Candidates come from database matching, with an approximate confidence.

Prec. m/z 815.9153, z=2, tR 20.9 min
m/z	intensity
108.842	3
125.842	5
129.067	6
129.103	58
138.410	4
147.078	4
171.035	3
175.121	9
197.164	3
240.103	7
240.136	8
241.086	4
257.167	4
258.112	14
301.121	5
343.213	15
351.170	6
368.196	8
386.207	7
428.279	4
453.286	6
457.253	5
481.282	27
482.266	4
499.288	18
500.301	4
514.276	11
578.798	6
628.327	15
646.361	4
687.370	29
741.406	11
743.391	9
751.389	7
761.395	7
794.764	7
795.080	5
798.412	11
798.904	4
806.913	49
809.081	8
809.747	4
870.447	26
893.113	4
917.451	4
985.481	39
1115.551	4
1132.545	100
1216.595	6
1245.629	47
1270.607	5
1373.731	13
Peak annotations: y1 = 175.121, b2-H2O = 240.103, b2-NH3 = 241.086, b2 = 258.112, y3 = 343.213, b3-H2O = 368.196, b3 = 386.207, y4 = 457.253, b4-H2O = 481.282, b4-NH3 = 482.266, b4 = 499.288, y5 = 514.276, b10-H2O^2 = 578.798, y6 = 628.327, b5 = 646.361, y12^2 = 687.370, y7 = 741.406, b6-H2O = 743.391, y13^2 = 751.389, b6 = 761.395, p-H2O^2 = 806.913, y8 = 870.447, y9 = 985.481, y10 = 1132.545, y11 = 1245.629, b11-H2O = 1270.607, y12 = 1373.731
Best match: EQKIFDELNGNPAR
Confidence: high, 99%
PTMs: none; Elemental formula: C70H111N21O24; Calculated mass: 1629.8111 Da; Precursor error: +3.0 ppm; Share of listed intensity explained: 73%; Bonds covered: 12 of 13; From protein: 4Fe-4S ferredoxin-type, iron-sulphur binding domain protein (DEACI_4124, A0A8S0X1U4); Position in protein: 191-204; Organism: Acididesulfobacillus acetoxydans; Observed mass: 1629.816 Da; Stretches of unproven order: P12-A13

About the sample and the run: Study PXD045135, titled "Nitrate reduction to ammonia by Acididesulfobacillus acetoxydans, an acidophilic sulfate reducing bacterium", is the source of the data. Material from Acididesulfobacillus acetoxydans was analysed. Conditions of this sample: strain: DSM 29876; material: cells; medium: anoxic basal medium with glycerol and yeast extract; time: mid-exponential phase; treatment: sulfate as electron acceptor (20 mM sulfate). Protein cleavage by trypsin. The spectra come from Orbitrap Exploris 480, and fragmentation was by HCD.